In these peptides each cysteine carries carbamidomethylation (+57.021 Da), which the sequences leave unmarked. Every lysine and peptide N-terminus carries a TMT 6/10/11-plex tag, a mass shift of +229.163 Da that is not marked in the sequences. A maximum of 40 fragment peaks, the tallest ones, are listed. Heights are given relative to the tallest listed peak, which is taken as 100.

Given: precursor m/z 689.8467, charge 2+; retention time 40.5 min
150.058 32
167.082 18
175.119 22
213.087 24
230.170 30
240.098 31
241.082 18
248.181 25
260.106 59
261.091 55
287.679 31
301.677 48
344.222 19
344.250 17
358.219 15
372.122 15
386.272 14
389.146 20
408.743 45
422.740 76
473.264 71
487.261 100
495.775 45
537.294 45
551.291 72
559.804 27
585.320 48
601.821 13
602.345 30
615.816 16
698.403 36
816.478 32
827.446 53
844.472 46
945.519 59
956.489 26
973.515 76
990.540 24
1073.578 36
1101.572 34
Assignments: 150.058 [y1+], 386.272 [b1+], 602.345 [b3+], 358.219 [b4++], 844.472 [b5+], 422.740 [b5++], 973.515 [b6+], 487.261 [b6++], 1101.572 [b7+], 551.291 [b7++], 260.106 [y2-H2O+], 261.091 [y2-NH3+], 389.146 [y3-NH3+], 585.320 [b3-NH3+], 698.403 [b4-NH3+], 827.446 [b5-NH3+], 956.489 [b6-NH3+], 816.478 [a5+], 945.519 [a6+], 1073.578 [a7+], 230.170 [intact tag]
Putative IDs: {"RSELEEQQM": "99%"}
PTMs: only the fixed ones | Share of listed intensity explained: 63% | Bonds covered: 7 of 8 | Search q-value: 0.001 | Species: Mus musculus | Cleavage: one end was not made by the enzyme | Residues whose order the peaks leave open: S2-E3

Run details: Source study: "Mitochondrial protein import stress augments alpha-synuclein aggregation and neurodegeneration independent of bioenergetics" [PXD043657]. The sample under study is from Mus musculus. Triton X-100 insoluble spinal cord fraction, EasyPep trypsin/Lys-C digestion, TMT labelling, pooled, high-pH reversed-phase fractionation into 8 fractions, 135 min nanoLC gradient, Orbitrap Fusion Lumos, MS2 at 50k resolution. Conditions of this sample: material: spinal cord, Triton X-100 insoluble fraction; extract: 0.5% Triton X-100 insoluble fraction. Proteolysis was carried out with trypsin. Instrument: Orbitrap Fusion Lumos.